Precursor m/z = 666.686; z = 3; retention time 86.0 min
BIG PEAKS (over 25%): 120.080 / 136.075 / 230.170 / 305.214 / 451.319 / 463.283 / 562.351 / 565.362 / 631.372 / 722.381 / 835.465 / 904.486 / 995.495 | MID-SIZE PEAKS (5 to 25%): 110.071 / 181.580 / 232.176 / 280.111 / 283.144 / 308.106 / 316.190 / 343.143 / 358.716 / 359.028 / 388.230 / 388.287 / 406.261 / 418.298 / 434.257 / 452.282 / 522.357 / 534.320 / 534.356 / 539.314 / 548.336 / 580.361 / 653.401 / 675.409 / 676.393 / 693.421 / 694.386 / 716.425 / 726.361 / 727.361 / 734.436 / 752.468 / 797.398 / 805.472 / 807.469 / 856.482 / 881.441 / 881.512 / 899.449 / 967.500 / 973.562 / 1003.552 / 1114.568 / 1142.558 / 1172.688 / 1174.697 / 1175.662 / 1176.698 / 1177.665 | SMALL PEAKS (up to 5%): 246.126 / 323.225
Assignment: (tmtpro)-TGVC(cam)IC(cam)FYQNK(tmtpro)
Confidence: 0.99
Formula: C76[13C]14H142N18[15N]4O24S2; Calculated monoisotopic mass: 1997.0360 Da; Explained intensity: 64%; Order taken from the database: none
Peak labels: {"Imm-F": 120.080, "Imm-Y": 136.075, "int. C(cam)F-28": 280.111, "tag ion": 305.214, "int. C(cam)F": 308.106, "b1": 406.261, "y1": 451.319, "b2": 463.283, "a3": 534.356, "y2-17": 548.336, "b3": 562.351, "y2": 565.362, "y3-18": 675.409, "y3-17": 676.393, "y3": 693.421, "a4": 694.386, "b4": 722.381, "a5": 807.469, "b5": 835.465, "y4": 856.482, "a6": 967.500, "b6": 995.495, "y5": 1003.552, "a7": 1114.568, "b7": 1142.558}

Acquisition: Organism(s): Mus musculus. Experimental condition: material: chondrocytes; extract: total protein (unenriched); fraction: 04. enzyme=trypsin. The spectra were recorded on Orbitrap Fusion Lumos.